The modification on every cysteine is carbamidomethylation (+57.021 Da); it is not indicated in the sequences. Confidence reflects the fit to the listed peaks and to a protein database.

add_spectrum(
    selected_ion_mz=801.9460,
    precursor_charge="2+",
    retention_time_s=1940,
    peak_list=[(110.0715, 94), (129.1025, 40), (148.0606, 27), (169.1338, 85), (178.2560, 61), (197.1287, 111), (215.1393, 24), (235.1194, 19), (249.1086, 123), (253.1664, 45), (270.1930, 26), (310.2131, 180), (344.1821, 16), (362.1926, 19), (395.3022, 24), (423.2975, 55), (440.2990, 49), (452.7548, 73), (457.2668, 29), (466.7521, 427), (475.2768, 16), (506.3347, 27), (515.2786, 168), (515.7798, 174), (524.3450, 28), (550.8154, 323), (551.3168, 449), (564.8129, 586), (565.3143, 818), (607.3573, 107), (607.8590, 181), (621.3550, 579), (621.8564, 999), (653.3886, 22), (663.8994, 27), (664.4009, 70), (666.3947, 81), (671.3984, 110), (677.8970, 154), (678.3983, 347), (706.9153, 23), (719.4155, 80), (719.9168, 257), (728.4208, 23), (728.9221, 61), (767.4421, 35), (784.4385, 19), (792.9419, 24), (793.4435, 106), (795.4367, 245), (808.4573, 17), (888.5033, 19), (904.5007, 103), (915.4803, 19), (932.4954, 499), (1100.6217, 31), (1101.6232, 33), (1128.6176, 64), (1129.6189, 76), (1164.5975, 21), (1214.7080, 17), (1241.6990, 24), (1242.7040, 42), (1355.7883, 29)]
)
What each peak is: y1 = 148.06, y2 = 249.11, y3 = 362.19, y4 = 475.28, y6 = 671.40, y7 = 808.46, b2 = 270.19, b4 = 440.30, b6 = 666.39, b7 = 795.44, b8 = 932.50, b8^2 = 466.75, b9^2 = 515.28, b10 = 1128.62, b10^2 = 564.81, b11 = 1241.70, b11^2 = 621.36, b12^2 = 677.90, b13^2 = 728.42, y3-H2O = 344.18, y4-H2O = 457.27, y6-H2O = 653.39, b2-NH3 = 253.17, b13-H2O^2 = 719.42, a7 = 767.44, a8 = 904.50, a10 = 1100.62, prec-H2O^2 = 792.94, int(PV-CO) = 169.13, int(PV) = 197.13, int(LT) = 215.14, int(HP) = 235.12, int(PVL) = 310.21, int(PVLL) = 423.30, int(PVLLT) = 524.35, imm H = 110.07, b9^2+i = 515.78, b10^2+i = 565.31, a10+i = 1101.62, b10+i = 1129.62
Proposed peptide: LRVAPEEHPVLLTE - 0.99
Modifications: none | Formula: C72H119N19O22 | Monoisotopic mass: 1601.8777 Da | Error: -0.2 ppm | Backbone bonds with an ion: 10 of 13 | Measured neutral mass: 1601.877 Da | Residues the ladder does not order: L1-R2, V3-A4, P5-E6

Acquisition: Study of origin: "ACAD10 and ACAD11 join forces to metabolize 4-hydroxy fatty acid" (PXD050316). The sample comes from Homo sapiens. Recorded for this sample: material: cell lysate affinity pull-down; extract: anti-HA pull-down. The enzyme used for digestion was Glu-C. Tandem mass spectra were obtained on Orbitrap Fusion Lumos by means of HCD fragmentation.